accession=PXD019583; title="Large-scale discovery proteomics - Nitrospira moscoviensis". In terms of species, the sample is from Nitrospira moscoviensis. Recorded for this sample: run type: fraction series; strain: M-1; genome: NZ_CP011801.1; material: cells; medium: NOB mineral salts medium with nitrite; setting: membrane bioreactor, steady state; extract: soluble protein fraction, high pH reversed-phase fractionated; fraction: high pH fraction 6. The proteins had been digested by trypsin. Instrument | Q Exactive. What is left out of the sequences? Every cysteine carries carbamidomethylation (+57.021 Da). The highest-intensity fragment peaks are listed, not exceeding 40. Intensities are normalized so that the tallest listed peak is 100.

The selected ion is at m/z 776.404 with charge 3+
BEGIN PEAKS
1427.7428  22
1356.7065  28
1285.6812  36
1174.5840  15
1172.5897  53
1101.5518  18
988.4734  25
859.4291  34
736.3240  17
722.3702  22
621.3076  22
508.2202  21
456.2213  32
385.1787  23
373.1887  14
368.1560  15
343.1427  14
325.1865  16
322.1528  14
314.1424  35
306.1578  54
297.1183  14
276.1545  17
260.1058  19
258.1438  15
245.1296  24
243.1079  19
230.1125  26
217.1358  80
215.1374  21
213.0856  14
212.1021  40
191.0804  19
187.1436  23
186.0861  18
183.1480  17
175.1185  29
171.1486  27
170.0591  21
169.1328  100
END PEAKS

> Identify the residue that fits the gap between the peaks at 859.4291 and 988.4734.
The step is 129.0443; glutamate (E) has residue mass 129.0426 and matches it.

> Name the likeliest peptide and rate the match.
- LMQTIANQAAIAIEHTTLMEK (prob. 0.99)

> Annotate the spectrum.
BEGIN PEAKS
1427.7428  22 [y13]
1356.7065  28 [y12]
1285.6812  36 [y11]
1174.5840  15 [n/a]
1172.5897  53 [y10]
1101.5518  18 [y9]
988.4734  25 [y8]
859.4291  34 [y7]
736.3240  17 [n/a]
722.3702  22 [y6]
621.3076  22 [n/a]
508.2202  21 [n/a]
456.2213  32 [b4-H2O]
385.1787  23 [internal-ANQA]
373.1887  14 [b3]
368.1560  15 [internal-EHT]
343.1427  14 [n/a]
325.1865  16 [n/a]
322.1528  14 [n/a]
314.1424  35 [internal-ANQ]
306.1578  54 [n/a]
297.1183  14 [n/a]
276.1545  17 [y2]
260.1058  19 [n/a]
258.1438  15 [y2-H2O]
245.1296  24 [b2]
243.1079  19 [n/a]
230.1125  26 [n/a]
217.1358  80 [a2]
215.1374  21 [n/a]
213.0856  14 [n/a]
212.1021  40 [n/a]
191.0804  19 [n/a]
187.1436  23 [n/a]
186.0861  18 [n/a]
183.1480  17 [n/a]
175.1185  29 [n/a]
171.1486  27 [n/a]
170.0591  21 [n/a]
169.1328  100 [n/a]
END PEAKS

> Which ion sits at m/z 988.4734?
At m/z 988.4734: y8, corresponding to the last 8 residues (EHTTLMEK), charge 1+.